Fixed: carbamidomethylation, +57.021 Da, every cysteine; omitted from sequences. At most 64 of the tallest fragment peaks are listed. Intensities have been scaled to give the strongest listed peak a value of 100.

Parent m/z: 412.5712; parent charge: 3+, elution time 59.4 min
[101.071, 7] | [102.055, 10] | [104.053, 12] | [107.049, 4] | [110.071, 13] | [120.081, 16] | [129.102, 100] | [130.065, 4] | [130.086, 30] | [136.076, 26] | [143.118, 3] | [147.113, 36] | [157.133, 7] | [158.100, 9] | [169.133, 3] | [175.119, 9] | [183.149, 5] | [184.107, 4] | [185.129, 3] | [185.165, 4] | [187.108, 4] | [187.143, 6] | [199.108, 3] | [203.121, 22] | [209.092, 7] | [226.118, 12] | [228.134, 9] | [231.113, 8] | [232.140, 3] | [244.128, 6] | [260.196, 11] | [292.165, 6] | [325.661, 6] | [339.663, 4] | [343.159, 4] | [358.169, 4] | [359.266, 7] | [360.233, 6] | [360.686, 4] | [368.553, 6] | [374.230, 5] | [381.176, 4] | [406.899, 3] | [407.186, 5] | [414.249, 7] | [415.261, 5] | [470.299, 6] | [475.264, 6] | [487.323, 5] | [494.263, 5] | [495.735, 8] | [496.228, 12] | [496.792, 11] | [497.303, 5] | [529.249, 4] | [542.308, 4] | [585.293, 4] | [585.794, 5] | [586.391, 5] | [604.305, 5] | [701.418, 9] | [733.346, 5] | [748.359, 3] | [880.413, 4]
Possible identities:
- DKYKDVQVLK, probability 99%
Molecular formula: C56H94N14O17 | Precursor mass error: -0.3 ppm | Backbone bonds with an ion: 9 of 9 | From protein: Tetratricopeptide repeat protein 27 (TTC27, Q6P3X3) | Measured neutral mass: 1234.692 Da | Order taken from the database: none
Identified fragments:
101.071 imm(Q)
129.102 y1-H2O
130.086 y1-NH3
136.076 imm(Y)
147.113 y1
226.118 b2-H2O
244.128 b2
260.196 y2
325.661 b5 2+
343.159 int. DVQ
359.266 y3
374.230 y9 3+
406.899 parent-NH3 3+
415.261 y7 2+
470.299 y4-NH3
487.323 y4
496.792 y8 2+
586.391 y5
701.418 y6

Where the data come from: The biological material was derived from Homo sapiens. Sample conditions: strain: primary erythroid progenitor (CFU-E) cells; material: whole cell lysate; clinical group: healthy donor; treatment: unstimulated, growth factor deprived; method: label-free LC-MS/MS, Q Exactive. Proteolysis: trypsin. Fragmentation technique: HCD.